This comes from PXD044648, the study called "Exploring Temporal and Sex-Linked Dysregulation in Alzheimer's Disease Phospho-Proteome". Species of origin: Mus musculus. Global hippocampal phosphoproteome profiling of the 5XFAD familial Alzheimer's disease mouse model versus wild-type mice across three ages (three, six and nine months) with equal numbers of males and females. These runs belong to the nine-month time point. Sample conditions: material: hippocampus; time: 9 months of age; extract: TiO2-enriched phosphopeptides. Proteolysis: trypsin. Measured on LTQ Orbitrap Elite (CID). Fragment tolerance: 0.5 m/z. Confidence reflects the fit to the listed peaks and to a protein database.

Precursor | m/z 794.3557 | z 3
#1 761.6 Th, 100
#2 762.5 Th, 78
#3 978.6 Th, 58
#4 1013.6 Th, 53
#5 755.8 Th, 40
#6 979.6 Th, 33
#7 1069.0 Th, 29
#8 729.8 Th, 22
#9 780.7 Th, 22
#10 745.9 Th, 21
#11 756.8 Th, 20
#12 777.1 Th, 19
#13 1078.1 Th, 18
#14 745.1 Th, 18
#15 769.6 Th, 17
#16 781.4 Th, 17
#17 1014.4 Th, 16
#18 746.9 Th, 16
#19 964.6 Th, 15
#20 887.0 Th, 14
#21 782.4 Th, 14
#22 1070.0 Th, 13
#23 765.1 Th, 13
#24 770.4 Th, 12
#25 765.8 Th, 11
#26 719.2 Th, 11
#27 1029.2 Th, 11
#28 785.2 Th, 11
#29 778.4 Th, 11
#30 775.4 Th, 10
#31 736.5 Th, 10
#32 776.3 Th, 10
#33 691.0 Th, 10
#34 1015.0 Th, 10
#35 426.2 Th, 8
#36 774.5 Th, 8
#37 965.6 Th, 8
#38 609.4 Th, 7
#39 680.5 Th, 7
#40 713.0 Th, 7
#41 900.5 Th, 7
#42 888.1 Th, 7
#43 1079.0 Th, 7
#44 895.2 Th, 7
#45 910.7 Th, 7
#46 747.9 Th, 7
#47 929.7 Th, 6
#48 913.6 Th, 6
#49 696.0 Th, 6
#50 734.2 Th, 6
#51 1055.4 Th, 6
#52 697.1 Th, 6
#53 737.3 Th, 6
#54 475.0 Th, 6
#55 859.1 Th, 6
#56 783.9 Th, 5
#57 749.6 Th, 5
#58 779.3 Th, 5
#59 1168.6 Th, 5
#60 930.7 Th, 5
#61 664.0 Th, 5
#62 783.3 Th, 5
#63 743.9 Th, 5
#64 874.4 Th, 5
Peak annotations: [(761.6, "precursor-H3PO4+++"), (1013.6, "y16++"), (1078.1, "y17++"), (887.0, "y14++"), (719.2, "y17+++"), (1029.2, "y17-H3PO4++"), (691.0, "y11++"), (774.5, "y12++"), (609.4, "b5+"), (895.2, "y7+"), (859.1, "b14++"), (1168.6, "y9+"), (664.0, "b11++"), (743.9, "b12++")]
Shortlist:
#1 ILEPRPQS(ph)PDLC(cam)DDDVEFR	0.99
PTMs: phosphorylation on S8 and carbamidomethylation on C12
Monoisotopic mass: 2380.0406 Da
Error: +1.9 ppm
Intensity explained: 27%
Bond coverage: 9 of 18
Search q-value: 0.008
Protein match: Septin-4 (Septin4, P28661)
Organism: Mus musculus
Termini: one end was not made by the enzyme
Stretches of unproven order: P4-R5, P6-Q7, P9-D10, D15-R19